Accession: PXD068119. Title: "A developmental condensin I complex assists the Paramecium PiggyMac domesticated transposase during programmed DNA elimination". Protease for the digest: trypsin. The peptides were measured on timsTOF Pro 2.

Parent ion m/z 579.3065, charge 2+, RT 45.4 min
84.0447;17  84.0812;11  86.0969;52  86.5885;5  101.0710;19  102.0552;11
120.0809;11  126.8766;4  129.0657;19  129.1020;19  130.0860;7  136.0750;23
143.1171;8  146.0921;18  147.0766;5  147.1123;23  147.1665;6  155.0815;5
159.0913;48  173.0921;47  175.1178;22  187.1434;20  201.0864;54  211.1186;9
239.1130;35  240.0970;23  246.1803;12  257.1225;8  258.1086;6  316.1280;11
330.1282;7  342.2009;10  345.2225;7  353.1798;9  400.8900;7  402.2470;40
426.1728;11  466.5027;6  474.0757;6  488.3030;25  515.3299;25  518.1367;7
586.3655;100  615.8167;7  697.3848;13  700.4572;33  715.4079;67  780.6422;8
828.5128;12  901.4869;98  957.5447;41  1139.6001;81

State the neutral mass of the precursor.
Computed: 1156.598 Da. Method: (m/z − 1.00728) × 2.

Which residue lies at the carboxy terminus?
R = arginine.

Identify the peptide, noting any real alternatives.
QQWEALGAVR (secure, 99%)

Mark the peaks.
y6	586.3655
y8	901.4869
y7	715.4079
Imm-L/I	86.0969
Imm-W	159.0913
y4	402.2470
b2-H2O	239.1130
y5	515.3299
b2-NH3	240.0970
y1	175.1178
int. GA	129.0657
a1	101.0710
Imm-E-H2O	84.0447
Imm-E	102.0552
b3-NH3	426.1728
int. WE	316.1280
b2	257.1225
y3	345.2225
Likely interfering peptide: AEEQIVEIVK/2 at m/z 579.32, with y1 147.1123, b2 201.0864, y2 246.1803, b3 330.1282, y4 488.3030, y6 700.4572, y7 828.5128